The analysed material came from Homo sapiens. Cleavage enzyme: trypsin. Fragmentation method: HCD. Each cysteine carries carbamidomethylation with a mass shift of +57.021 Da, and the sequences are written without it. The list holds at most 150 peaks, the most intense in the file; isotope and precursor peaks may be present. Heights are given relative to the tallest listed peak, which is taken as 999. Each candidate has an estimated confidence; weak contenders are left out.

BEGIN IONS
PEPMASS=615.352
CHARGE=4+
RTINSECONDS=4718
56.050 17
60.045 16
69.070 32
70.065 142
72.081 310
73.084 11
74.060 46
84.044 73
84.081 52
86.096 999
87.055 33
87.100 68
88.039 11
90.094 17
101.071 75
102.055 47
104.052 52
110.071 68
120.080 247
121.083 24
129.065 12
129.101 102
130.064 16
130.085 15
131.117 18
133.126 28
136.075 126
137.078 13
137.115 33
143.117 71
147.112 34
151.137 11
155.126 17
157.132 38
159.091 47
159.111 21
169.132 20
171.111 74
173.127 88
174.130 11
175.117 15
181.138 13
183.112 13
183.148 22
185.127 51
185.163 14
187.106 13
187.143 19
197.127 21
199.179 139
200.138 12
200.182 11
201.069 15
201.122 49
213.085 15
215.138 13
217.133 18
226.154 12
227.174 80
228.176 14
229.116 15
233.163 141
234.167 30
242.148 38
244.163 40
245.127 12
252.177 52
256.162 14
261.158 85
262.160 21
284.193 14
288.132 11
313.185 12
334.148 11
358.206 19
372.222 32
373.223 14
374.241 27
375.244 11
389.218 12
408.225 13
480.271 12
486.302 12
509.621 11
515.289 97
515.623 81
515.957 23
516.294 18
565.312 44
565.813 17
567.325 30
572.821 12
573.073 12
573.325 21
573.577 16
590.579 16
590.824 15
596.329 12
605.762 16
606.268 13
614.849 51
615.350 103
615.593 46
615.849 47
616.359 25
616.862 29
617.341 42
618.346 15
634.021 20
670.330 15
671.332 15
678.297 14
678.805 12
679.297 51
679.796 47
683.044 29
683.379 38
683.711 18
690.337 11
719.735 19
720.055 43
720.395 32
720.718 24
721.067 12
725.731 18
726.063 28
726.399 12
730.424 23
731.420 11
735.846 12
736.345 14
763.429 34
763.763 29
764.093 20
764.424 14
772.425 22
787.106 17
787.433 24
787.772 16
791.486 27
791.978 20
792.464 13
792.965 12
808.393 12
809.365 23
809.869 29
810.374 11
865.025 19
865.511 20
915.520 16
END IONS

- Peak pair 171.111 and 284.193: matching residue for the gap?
  Measured gap 113.082 versus residue mass 113.084: a match to leucine or isoleucine (L/I).

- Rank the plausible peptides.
  1. VAIQFLKDIRESVTQIMKNPK: 99%

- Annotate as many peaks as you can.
  imm. L/I (86.10), imm. V (72.08), imm. F (120.08), imm. P (70.07), int. FL-CO (233.16), precursor++++ (615.35), y1-H2O (129.10), y13+++ (515.29), int. VT-CO (173.13), int. FL (261.16), y13+++ M+1 (515.62), imm. Q (101.07), b2 (171.11), imm. E-H2O (84.04), a2 (143.12), imm. L/I M+1 (87.10), imm. K-NH3 (84.08), imm. M (104.05), int. AI (185.13), int. VT (201.12), imm. E (102.06), y1++ (74.06), y5 (617.34), y2 (244.16), int. AI-CO (157.13), int. IQ (242.15), y17+++ M+1 (683.38), y1 (147.11), y19+++ (763.43), imm. N (87.06), int. FL-CO M+1 (234.17), y17+++ (683.04), y19+++ M+1 (763.76), y18+++ M+1 (726.06), imm. F M+1 (121.08), y20+++ M+1 (787.43), y13+++ M+2 (515.96), y6 (730.42), y13++ (772.43), int. SV-CO (159.11), int. FL M+1 (262.16), y10++ (573.33), y16+++ (634.02), y19+++ M+2 (764.09), y3 (358.21), y17+++ M+2 (683.71), y18+++ (725.73), y13+++ M+3 (516.29), y20+++ (787.11), y20++++ (590.58), imm. S (60.05), y20+++ M+2 (787.77), b8 (915.52), y5 M+1 (618.35), y1-NH3 (130.09), int. DI (229.12), int. IMK (373.22), y19+++ M+3 (764.42), b3 (284.19), int. VT-H2O (183.11), int. SV (187.11), y19++++ (572.82), y18+++ M+2 (726.40), int. AIQ (313.19), y8++ (480.27), int. IQF (389.22), y4 (486.30), y15+++ (596.33), y2-H2O (226.15), y19++++ M+1 (573.07), imm. D (88.04), imm. V M+1 (73.08), int. VT-CO M+1 (174.13)